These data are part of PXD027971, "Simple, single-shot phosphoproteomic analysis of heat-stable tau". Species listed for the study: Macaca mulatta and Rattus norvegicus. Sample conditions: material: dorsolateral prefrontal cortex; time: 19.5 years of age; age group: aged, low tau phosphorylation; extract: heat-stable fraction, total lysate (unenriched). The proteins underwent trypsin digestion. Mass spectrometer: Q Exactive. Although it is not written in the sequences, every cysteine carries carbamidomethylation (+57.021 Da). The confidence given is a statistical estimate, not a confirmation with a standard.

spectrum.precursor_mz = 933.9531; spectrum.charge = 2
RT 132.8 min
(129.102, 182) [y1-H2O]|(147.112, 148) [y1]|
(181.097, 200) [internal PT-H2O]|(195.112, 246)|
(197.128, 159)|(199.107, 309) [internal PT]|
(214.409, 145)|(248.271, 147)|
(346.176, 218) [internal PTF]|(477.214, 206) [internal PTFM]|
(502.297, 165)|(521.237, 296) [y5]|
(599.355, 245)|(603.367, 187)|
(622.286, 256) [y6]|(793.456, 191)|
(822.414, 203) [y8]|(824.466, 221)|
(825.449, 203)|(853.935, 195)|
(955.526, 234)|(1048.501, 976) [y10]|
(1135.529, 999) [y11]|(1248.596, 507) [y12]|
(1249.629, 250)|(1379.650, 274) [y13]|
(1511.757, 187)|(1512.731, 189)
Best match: AAPTFMISPETVTGMGEK
Confidence: high, 90%
Not ruled out: none
Molecular formula: C81H131N19O27S2
Monoisotopic mass: 1865.8903 Da
Error: +0.7 ppm
Share of listed intensity explained: 62%
Peptide ends: one end was not made by the enzyme